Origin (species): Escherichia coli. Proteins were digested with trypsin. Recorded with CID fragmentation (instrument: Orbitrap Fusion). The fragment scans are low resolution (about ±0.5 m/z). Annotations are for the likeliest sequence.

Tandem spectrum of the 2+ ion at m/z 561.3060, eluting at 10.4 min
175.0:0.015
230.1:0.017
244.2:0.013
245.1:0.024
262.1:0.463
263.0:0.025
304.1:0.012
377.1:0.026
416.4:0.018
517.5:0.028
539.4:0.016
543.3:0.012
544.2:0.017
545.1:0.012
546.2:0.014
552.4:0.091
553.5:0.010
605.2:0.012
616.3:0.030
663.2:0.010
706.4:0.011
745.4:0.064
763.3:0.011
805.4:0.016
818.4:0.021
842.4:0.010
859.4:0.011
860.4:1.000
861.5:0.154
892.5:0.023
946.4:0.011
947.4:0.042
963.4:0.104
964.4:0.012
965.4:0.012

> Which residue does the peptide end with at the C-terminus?
R (arginine).

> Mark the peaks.
- 175.0: y1
- 245.1: y2-17
- 262.1: y2
- 377.1: y3
- 552.4: parent-18(2+)
- 616.3: b4
- 745.4: b5
- 860.4: b6
- 861.5: b6 isotope
- 947.4: b7

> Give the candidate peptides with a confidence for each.
(+229.16)-SVTVEDSR
Conf.: very high, 99%

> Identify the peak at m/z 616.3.
The peak at m/z 616.3 comes from b4, that is, the first 4 residues (SVTV), charge 1+.